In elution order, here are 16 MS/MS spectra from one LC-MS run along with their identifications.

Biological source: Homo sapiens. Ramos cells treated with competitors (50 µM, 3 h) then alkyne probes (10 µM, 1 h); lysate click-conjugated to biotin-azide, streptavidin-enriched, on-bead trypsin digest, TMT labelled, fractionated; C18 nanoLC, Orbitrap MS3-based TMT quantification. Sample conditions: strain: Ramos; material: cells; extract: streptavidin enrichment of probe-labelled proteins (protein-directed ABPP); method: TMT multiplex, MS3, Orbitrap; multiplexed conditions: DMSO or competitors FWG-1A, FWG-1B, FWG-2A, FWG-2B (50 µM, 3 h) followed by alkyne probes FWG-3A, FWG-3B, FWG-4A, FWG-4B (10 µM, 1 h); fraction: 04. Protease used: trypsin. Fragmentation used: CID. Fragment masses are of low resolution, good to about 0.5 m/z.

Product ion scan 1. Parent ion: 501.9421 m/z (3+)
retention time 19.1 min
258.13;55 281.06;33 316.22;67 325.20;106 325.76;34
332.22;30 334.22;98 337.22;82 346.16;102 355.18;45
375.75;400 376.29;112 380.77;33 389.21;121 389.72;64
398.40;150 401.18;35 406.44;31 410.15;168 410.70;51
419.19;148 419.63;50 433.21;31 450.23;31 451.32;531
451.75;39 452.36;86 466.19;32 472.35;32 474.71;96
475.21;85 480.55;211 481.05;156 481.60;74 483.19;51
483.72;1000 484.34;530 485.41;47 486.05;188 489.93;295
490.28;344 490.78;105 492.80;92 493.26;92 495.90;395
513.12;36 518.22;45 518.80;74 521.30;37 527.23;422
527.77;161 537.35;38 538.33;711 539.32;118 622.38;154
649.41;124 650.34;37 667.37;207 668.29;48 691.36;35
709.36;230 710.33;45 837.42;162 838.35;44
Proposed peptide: [TMTpro]-TDTSQESK[TMTpro]
Estimated confidence: 99%
Competing matches: none found
Modified residues: a TMTpro tag on the N-terminus and a TMTpro tag on K8
Elemental formula: C50[13C]14H108N12[15N]4O24
Intensity explained: 53%
Taxon: Homo sapiens
Order not shown by the fragments: T1-T3
Identified fragments: 483.72: b6^2+, 538.33: y2, 451.32: y1, 527.23: b7^2+, 495.90: precursor-H2O^3+, 709.36: b4, 667.37: y3, 837.42: b5, 622.38: b3, 398.40: y4^2+, 419.19: b5^2+, 649.41: y3-H2O, 539.32: y2 13C, 346.16: b4-H2O^2+, 334.22: y3^2+, 474.71: b6-H2O^2+, 493.26: a2, 668.29: y3 13C, 355.18: b4^2+, 710.33: b4 13C, 838.35: b5 13C, 691.36: b4-H2O

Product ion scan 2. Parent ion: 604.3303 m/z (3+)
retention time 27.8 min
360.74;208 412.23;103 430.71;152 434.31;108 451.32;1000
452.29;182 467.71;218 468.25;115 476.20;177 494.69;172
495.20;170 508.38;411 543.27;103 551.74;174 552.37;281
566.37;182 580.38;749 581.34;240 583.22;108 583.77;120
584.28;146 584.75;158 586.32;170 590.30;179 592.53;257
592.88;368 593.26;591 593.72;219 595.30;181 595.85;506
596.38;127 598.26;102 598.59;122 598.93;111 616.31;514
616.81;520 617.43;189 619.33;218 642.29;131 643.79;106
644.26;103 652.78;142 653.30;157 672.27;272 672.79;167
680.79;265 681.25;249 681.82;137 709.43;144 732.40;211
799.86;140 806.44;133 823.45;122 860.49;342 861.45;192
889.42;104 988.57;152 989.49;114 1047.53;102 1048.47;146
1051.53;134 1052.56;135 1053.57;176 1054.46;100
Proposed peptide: [TMTpro]-EANLQQNEEK[TMTpro]
Estimated confidence: 99%
Competing matches: none found
Modified residues: a TMTpro tag on the N-terminus and a TMTpro tag on K10
Elemental formula: C64[13C]14H129N17[15N]4O27
Intensity explained: 38%
Taxon: Homo sapiens
Order not shown by the fragments: E1-N3
Identified fragments: 451.32: y1, 580.38: y2, 616.81: b8^2+, 860.49: b5, 581.34: y2 13C, 619.33: b3, 732.40: b4, 861.45: b5 13C, 452.29: y1 13C, 476.20: y5^2+, 551.74: b7^2+, 494.69: b6^2+, 988.57: b6, 430.71: b5^2+, 709.43: y3, 806.44: y4-NH3, 598.59: precursor-H2O^3+, 823.45: y4, 989.49: b6 13C, 434.31: b1 or y1-NH3

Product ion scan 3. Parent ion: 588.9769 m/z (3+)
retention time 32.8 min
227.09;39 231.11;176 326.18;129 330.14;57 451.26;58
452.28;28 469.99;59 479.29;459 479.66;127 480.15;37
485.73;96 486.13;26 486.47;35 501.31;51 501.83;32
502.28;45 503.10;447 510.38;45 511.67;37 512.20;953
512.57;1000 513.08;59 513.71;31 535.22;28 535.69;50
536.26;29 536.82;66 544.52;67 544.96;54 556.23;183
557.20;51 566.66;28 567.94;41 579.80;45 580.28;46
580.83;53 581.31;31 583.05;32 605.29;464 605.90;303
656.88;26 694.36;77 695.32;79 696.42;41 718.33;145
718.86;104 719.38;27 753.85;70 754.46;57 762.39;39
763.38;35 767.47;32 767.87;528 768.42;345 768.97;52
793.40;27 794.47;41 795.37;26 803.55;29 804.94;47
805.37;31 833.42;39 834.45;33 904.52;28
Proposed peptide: [TMTpro]-RGESGLPAHPEVPD
Estimated confidence: 90%
Competing matches: none found
Modified residues: a TMTpro tag on the N-terminus
Elemental formula: C70[13C]7H122N20[15N]2O25
Intensity explained: 41%
Taxon: Homo sapiens
Order not shown by the fragments: R1-L6, P7-H9, P10-E11, P13-D14
Identified fragments: 512.57: b12^3+, 767.87: b12^2+, 605.29: b9^2+, 479.29: b11^3+, 556.23: y5, 231.11: y2, 718.33: b11^2+, 330.14: y3, 557.20: y5 13C, 904.52: b6

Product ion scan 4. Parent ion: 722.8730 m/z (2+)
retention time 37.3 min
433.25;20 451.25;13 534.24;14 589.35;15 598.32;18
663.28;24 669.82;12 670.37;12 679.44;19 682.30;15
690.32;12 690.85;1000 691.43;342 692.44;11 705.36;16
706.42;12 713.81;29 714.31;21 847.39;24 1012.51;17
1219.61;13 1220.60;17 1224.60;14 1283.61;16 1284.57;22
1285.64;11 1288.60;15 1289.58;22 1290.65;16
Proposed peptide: [TMTpro]-QGVEEM[Oxidation]LYR
Estimated confidence: 90%
Competing matches: none found
Modified residues: a TMTpro tag on the N-terminus and oxidation on M6
Elemental formula: C56[13C]7H102N14[15N]2O20S
Intensity explained: 4%
Taxon: Homo sapiens
Order not shown by the fragments: Q1-E5, L7-R9
Identified fragments: 713.81: precursor-H2O^2+, 847.39: b5, 451.25: y3

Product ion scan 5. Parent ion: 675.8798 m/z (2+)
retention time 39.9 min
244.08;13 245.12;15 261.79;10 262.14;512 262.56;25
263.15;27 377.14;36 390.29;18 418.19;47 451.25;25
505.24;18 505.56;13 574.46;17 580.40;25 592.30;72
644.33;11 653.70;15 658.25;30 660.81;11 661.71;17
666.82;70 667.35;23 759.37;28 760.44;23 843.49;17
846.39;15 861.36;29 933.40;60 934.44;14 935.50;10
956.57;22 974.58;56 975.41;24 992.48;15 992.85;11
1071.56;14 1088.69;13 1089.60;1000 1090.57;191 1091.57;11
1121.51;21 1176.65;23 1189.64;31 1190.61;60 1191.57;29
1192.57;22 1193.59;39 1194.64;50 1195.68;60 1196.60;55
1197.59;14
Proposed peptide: [TMTpro]-AESGTELLAR
Estimated confidence: 90%
Competing matches: none found
Modified residues: a TMTpro tag on the N-terminus
Elemental formula: C51[13C]7H100N14[15N]2O20
Intensity explained: 9%
Taxon: Homo sapiens
Order not shown by the fragments: A1-S3, G4-A9
Identified fragments: 592.30: b3, 666.82: precursor-H2O^2+, 974.58: b7-H2O, 861.36: b6-H2O, 759.37: y7, 1176.65: b9

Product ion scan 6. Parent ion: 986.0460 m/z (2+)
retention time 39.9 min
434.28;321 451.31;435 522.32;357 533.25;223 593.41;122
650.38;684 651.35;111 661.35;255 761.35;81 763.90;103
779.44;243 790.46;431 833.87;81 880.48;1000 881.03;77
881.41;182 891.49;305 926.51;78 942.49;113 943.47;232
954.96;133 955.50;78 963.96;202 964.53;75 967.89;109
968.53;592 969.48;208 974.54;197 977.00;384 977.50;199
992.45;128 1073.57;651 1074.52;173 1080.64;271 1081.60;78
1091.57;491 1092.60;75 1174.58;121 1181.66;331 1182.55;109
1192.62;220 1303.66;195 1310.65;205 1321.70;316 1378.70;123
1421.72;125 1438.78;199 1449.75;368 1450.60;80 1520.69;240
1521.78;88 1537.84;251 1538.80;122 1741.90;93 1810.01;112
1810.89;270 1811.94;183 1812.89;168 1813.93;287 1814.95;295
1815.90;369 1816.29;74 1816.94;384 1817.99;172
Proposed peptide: [TMTpro]-EVQETTVTEGAAK[TMTpro]
Estimated confidence: 99%
Competing matches: none found
Modified residues: a TMTpro tag on the N-terminus and a TMTpro tag on K13
Elemental formula: C72[13C]14H145N17[15N]4O30
Intensity explained: 66%
Taxon: Homo sapiens
Order not shown by the fragments: none
Identified fragments: 880.48: y6, 650.38: y4, 1073.57: b7-H2O, 1091.57: b7, 451.31: y1, 790.46: b4, 977.00: precursor-H2O^2+, 1449.75: b11, 522.32: y2, 1181.66: y9, 434.28: b1, 1321.70: b9, 891.49: b5, 1080.64: y8, 661.35: b3, 1537.84: y12, 779.44: y5, 1520.69: b12, 533.25: b2, 1192.62: b8, 1310.65: y10, 1438.78: y11, 974.54: b6-H2O, 1303.66: b9-H2O, 992.45: b6, 1421.72: y11-NH3 or a11, 1378.70: b10, 593.41: y3, 1538.80: y12 13C, 1174.58: b8-H2O, 651.35: y4 13C, 1182.55: y9 13C, 1521.78: b12 13C, 1450.60: b11 13C, 1081.60: y8 13C, 964.53: a6, 1092.60: b7 13C

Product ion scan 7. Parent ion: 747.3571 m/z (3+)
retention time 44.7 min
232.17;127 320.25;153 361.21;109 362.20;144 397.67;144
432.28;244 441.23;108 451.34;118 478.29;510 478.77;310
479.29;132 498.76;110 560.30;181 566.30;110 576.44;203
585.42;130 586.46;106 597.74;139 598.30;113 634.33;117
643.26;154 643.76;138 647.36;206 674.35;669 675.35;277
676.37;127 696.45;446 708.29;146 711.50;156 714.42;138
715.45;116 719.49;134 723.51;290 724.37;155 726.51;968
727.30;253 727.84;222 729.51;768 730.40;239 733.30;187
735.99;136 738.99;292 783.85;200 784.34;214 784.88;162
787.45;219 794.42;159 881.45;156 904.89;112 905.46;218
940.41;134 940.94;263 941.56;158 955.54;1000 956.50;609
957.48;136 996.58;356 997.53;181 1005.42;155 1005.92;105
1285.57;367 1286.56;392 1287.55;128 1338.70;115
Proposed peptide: [TMTpro]-ASIM[Oxidation]ASDC[Carbamidomethyl]EPALNQAEGR
Estimated confidence: 99%
Competing matches: none found
Modified residues: a TMTpro tag on the N-terminus, oxidation on M4 and carbamidomethylation on C8
Elemental formula: C84[13C]7H151N25[15N]2O34S2
Intensity explained: 43%
Taxon: Homo sapiens
Order not shown by the fragments: A1-I3, C8-E9, P10-A11, G17-R18
Identified fragments: 955.54: y9, 674.35: y6, 956.50: y9 13C, 478.29: y9^2+, 1285.57: b9, 996.58: b7, 723.51: b4, 675.35: y6 13C, 432.28: y4, 787.45: y7, 576.44: b3, 783.85: b12^2+, 997.53: b7 13C, 560.30: y5, 794.42: b5, 881.45: b6, 724.37: b4 13C, 643.26: b9^2+, 940.41: b15^2+, 232.17: y2, 634.33: b9-H2O^2+, 904.89: b14^2+, 361.21: y3

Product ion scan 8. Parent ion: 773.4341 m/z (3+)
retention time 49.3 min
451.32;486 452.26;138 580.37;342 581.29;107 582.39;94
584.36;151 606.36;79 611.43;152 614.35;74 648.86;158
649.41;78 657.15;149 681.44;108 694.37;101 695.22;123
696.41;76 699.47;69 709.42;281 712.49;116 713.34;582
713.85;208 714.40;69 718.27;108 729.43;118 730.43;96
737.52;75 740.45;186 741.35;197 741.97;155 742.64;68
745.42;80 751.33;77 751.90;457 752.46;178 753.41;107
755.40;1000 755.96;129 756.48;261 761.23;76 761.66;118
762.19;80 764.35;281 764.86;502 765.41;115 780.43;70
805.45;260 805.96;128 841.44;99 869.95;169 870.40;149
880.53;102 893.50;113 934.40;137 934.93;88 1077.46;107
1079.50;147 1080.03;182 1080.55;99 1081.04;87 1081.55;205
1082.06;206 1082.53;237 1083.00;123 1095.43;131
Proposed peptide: [TMTpro]-K[TMTpro]TAEEEELAEEK[TMTpro]
Estimated confidence: 99%
Competing matches: none found
Modified residues: a TMTpro tag on the N-terminus, a TMTpro tag on K1 and a TMTpro tag on K12
Elemental formula: C82[13C]21H171N17[15N]6O35
Intensity explained: 27%
Taxon: Homo sapiens
Order not shown by the fragments: T2-E5
Identified fragments: 713.34: b7^2+, 451.32: y1, 580.37: y2, 709.42: y3, 805.45: b9^2+, 869.95: b10^2+, 648.86: b6^2+, 584.36: b5^2+, 452.26: y1 13C, 893.50: y5, 581.29: y2 13C, 737.52: b1, 780.43: y4

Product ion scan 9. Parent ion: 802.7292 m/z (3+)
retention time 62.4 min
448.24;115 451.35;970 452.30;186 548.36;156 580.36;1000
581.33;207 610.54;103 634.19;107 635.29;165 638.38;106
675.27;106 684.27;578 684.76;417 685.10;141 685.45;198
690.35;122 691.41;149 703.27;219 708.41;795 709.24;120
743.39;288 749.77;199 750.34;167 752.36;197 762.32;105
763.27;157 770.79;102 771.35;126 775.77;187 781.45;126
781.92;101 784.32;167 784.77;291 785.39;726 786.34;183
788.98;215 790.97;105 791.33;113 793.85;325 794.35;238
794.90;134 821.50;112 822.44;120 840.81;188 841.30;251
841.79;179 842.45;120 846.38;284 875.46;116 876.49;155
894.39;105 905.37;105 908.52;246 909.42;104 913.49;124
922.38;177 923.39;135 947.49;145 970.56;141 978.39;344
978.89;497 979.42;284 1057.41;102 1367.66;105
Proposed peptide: [TMTpro]-EC[Carbamidomethyl]SAGLDSNEMSLQEK[TMTpro]
Estimated confidence: 99%
Competing matches: none found
Modified residues: a TMTpro tag on the N-terminus, carbamidomethylation on C2 and a TMTpro tag on K16
Elemental formula: C86[13C]14H166N22[15N]4O37S2
Intensity explained: 42%
Taxon: Homo sapiens
Order not shown by the fragments: E1-A4, G5-L6, D7-E10
Identified fragments: 580.36: y2, 451.35: y1, 708.41: y3, 684.27: b10^2+, 978.89: b15^2+, 908.52: y5, 581.33: y2 13C, 749.77: b11^2+, 752.36: b4, 452.30: y1 13C, 922.38: b6, 784.32: b12-H2O^2+, 691.41: y3-NH3, 709.24: y3 13C, 791.33: b5-H2O, 821.50: y4, 675.27: b10-H2O^2+, 1367.66: b10, 909.42: y5 13C

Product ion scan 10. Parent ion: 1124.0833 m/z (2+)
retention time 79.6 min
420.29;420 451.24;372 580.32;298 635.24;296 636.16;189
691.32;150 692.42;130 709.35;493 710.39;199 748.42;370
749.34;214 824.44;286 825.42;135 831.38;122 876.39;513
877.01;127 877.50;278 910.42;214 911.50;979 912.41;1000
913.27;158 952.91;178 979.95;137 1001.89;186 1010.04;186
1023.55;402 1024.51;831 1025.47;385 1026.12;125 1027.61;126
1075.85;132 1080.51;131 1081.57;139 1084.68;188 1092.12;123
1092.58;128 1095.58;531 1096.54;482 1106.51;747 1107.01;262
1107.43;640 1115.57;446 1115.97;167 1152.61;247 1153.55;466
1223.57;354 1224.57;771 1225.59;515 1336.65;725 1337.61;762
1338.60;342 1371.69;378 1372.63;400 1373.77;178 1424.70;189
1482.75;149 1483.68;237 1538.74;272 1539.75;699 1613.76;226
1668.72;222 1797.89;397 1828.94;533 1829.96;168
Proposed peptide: [TMTpro]-DSQLQFEAISDEEK[TMTpro]
Estimated confidence: 99%
Competing matches: none found
Modified residues: a TMTpro tag on the N-terminus and a TMTpro tag on K14
Elemental formula: C85[13C]14H157N19[15N]4O35
Intensity explained: 52%
Taxon: Homo sapiens
Order not shown by the fragments: S2-Q3
Identified fragments: 911.50: y5, 1024.51: y6, 1224.57: y8, 1337.61: b9 13C, 1336.65: b9, 1095.58: y7, 1225.59: y8 13C, 876.39: b5, 709.35: y3, 420.29: b1, 1023.55: b6, 1372.63: y9 13C, 1025.47: y6 13C, 1371.69: y9, 451.24: y1, 748.42: b4, 1223.57: b8, 580.32: y2, 635.24: b3, 824.44: y4, 1538.74: b11, 1152.61: b7, 749.34: b4 13C, 710.39: y3 13C, 691.32: y3-H2O, 1482.75: y10-NH3, 825.42: y4 13C

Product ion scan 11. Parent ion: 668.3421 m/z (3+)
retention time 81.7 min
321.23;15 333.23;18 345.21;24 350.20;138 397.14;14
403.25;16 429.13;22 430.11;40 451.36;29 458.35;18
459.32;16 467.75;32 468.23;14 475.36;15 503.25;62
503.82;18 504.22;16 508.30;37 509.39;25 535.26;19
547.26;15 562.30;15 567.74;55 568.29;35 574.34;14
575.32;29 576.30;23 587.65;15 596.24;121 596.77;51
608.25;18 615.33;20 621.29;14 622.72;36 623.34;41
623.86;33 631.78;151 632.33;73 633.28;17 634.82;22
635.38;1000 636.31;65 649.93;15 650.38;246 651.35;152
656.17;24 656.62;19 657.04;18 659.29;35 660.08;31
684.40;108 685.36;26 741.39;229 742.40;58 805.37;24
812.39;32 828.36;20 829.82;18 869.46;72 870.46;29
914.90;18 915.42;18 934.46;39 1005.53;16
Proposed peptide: [TMTpro]-AWDQEAEGAGPELGLR
Estimated confidence: 90%
Competing matches: none found
Modified residues: a TMTpro tag on the N-terminus
Elemental formula: C81[13C]7H136N22[15N]2O29
Intensity explained: 26%
Taxon: Homo sapiens
Order not shown by the fragments: A1-Q4, A6-E7, P11-L13, G14-R16
Identified fragments: 741.39: y7, 631.78: b9^2+, 596.24: b8^2+, 684.40: y6, 869.46: y9, 742.40: y7 13C, 934.46: b5, 659.29: b3-H2O, 812.39: y8, 870.46: y9 13C, 685.36: y6 13C, 345.21: y3, 805.37: b4

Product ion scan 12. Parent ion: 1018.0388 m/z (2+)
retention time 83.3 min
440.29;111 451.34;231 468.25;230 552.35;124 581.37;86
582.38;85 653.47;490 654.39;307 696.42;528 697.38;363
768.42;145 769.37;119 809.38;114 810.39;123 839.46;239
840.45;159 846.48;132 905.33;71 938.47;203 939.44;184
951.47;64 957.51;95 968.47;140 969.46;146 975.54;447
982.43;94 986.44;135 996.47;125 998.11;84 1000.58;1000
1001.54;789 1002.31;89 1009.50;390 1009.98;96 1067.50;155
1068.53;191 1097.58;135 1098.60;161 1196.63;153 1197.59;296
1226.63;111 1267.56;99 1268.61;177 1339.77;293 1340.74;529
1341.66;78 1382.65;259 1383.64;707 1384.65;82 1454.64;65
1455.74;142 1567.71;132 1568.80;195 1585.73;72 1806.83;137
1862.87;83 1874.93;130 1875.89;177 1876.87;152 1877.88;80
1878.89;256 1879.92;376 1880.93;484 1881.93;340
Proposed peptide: [TMTpro]-YLDLEEEADTTK[TMTpro]
Estimated confidence: 99%
Competing matches: none found
Modified residues: a TMTpro tag on the N-terminus and a TMTpro tag on K12
Elemental formula: C77[13C]14H145N15[15N]4O32
Intensity explained: 34%
Taxon: Homo sapiens
Order not shown by the fragments: none
Identified fragments: 696.42: b3, 653.47: y3, 1009.50: precursor-H2O^2+, 1339.77: y9, 1382.65: b9, 839.46: y5, 451.34: y1, 468.25: b1, 938.47: b5, 840.45: y5 13C, 1067.50: b6, 1196.63: b7, 768.42: y4, 1455.74: a10, 968.47: y6, 1097.58: y7, 1567.71: y11, 552.35: y2, 809.38: b4, 1226.63: y8, 440.29: a1, 1267.56: b8, 581.37: b2, 1454.64: y10, 951.47: y6-NH3

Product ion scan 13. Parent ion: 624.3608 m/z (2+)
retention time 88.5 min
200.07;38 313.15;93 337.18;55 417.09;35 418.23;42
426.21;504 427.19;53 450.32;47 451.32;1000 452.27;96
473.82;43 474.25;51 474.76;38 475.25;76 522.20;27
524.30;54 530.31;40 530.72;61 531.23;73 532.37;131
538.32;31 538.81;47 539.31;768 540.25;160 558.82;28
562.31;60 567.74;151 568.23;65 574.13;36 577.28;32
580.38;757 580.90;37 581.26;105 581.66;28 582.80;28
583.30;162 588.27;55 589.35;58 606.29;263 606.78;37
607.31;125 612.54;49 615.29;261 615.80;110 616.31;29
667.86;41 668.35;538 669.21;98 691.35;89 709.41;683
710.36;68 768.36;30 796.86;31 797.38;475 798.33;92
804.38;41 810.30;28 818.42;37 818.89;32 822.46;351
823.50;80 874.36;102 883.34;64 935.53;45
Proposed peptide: [Acetyl]-AAQLLEEK[TMTpro]
Estimated confidence: 99%
Competing matches: none found
Modified residues: acetylation on the N-terminus and a TMTpro tag on K8
Elemental formula: C49[13C]7H95N11[15N]2O18
Intensity explained: 74%
Taxon: Homo sapiens
Order not shown by the fragments: none
Identified fragments: 451.32: y1, 539.31: b5, 580.38: y2, 709.41: y3, 668.35: b6, 426.21: b4, 797.38: b7, 822.46: y4, 615.29: precursor-H2O^2+, 540.25: b5 13C, 567.74: y7^2+, 532.37: y6^2+, 669.21: b6 13C, 452.27: y1 13C, 313.15: b3, 798.33: b7 13C, 691.35: y3-H2O, 823.50: y4 13C, 710.36: y3 13C, 562.31: y2-H2O, 427.19: b4 13C, 935.53: y5, 804.38: y4-H2O, 522.20: b5-NH3

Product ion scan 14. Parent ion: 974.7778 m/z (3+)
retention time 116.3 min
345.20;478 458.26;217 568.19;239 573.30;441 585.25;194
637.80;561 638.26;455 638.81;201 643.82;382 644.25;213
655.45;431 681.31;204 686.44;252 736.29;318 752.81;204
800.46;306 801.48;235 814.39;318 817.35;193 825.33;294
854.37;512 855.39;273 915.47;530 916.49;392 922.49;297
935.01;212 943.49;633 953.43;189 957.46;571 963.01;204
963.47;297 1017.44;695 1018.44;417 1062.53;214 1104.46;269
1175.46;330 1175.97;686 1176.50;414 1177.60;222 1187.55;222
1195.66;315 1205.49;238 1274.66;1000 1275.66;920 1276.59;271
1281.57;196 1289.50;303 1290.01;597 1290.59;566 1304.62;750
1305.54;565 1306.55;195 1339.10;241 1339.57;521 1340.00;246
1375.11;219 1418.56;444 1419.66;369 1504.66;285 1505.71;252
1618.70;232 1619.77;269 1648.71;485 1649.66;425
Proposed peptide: [TMTpro]-DGDFDYSTVDDNPDFDNLDIVAR
Estimated confidence: 99%
Competing matches: none found
Modified residues: a TMTpro tag on the N-terminus
Elemental formula: C120[13C]7H185N29[15N]2O48
Intensity explained: 57%
Taxon: Homo sapiens
Order not shown by the fragments: D1-D5, D11-N12, A22-R23
Identified fragments: 1274.66: y11, 1275.66: y11 13C, 1304.62: b9, 1017.44: b6, 1175.97: b18^2+, 1290.01: b20^2+, 1305.54: b9 13C, 637.80: y11^2+, 915.47: y8, 1339.57: b21^2+, 854.37: b5, 1648.71: b12, 345.20: y3, 573.30: y5, 1649.66: b12 13C, 1018.44: b6 13C, 916.49: y8 13C, 800.46: y7, 825.33: b12^2+, 855.39: b5 13C, 1104.46: b7, 1619.77: y14 13C, 686.44: y6, 1205.49: b8, 1618.70: y14, 1187.55: b8-H2O, 1177.60: y10, 458.26: y4, 1062.53: y9, 752.81: y13^2+, 953.43: y17^2+

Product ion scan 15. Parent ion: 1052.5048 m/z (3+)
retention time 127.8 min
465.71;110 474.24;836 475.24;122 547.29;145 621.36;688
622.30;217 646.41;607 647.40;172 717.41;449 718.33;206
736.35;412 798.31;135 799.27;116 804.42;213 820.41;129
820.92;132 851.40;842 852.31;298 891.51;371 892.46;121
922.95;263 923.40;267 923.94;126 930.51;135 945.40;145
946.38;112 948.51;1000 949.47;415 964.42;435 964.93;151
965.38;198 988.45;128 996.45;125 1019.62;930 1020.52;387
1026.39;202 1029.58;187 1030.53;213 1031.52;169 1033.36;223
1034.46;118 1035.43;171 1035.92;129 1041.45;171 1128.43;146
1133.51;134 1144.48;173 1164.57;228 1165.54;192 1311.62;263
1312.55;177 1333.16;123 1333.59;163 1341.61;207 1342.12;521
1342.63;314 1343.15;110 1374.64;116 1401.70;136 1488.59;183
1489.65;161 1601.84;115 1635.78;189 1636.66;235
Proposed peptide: [TMTpro]-ANGVASSGVPQEAENEFLSLDDFPDSR
Estimated confidence: 99%
Competing matches: none found
Modified residues: a TMTpro tag on the N-terminus
Elemental formula: C129[13C]7H208N34[15N]2O50
Intensity explained: 68%
Taxon: Homo sapiens
Order not shown by the fragments: A1-N2, V9-E12, A13-E14, N15-E16, L18-S19, P24-R27
Identified fragments: 948.51: b8, 1019.62: a9, 851.40: y7, 474.24: y4, 621.36: y5, 646.41: b4, 1342.12: b23^2+, 717.41: b5, 964.42: y8, 949.47: b8 13C, 736.35: y6, 891.51: b7, 852.31: y7 13C, 922.95: b16^2+, 1311.62: y11, 1164.57: y10, 622.30: y5 13C, 804.42: b6, 1030.53: b9-NH3, 1165.54: y10 13C, 1029.58: b9-H2O, 1312.55: y11 13C, 647.40: b4 13C, 1031.52: b9-NH3 13C, 1333.59: y25^2+, 547.29: b3, 1401.70: b12, 930.51: b8-H2O, 1133.51: y20^2+, 996.45: b17^2+, 475.24: y4 13C, 892.46: b7 13C, 1601.84: b14

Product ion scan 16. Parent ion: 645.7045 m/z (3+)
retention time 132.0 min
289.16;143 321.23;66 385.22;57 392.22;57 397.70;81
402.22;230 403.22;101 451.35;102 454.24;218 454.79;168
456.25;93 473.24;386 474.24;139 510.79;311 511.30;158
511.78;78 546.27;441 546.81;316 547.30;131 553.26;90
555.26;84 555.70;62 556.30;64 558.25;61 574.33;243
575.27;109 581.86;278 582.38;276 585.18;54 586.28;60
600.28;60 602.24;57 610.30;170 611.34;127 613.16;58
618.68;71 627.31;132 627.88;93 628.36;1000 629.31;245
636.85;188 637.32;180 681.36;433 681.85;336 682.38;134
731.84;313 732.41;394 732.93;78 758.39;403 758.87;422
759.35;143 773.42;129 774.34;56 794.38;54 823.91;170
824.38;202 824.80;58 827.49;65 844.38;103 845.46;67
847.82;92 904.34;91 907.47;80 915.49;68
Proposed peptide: [TMTpro]-SM[Oxidation]LAALIAAQATALNR
Estimated confidence: 99%
Competing matches: none found
Modified residues: a TMTpro tag on the N-terminus and oxidation on M2
Elemental formula: C77[13C]7H148N22[15N]2O25S
Intensity explained: 40%
Taxon: Homo sapiens
Order not shown by the fragments: M2-A5, Q10-A11, N15-R16
Identified fragments: 546.27: b8^2+, 681.36: b11^2+, 758.39: b13-H2O^2+, 732.41: b12^2+, 473.24: y4, 581.86: b9^2+, 574.33: y5, 402.22: y3, 823.91: b14^2+, 511.30: a2, 289.16: y2, 474.24: y4 13C, 627.31: y6-H2O, 773.42: y7, 575.27: y5 13C, 844.38: y8, 456.25: y4-NH3, 907.47: b6, 915.49: y9, 845.46: y8 13C, 392.22: b1, 385.22: y3-NH3, 774.34: y7 13C, 794.38: b5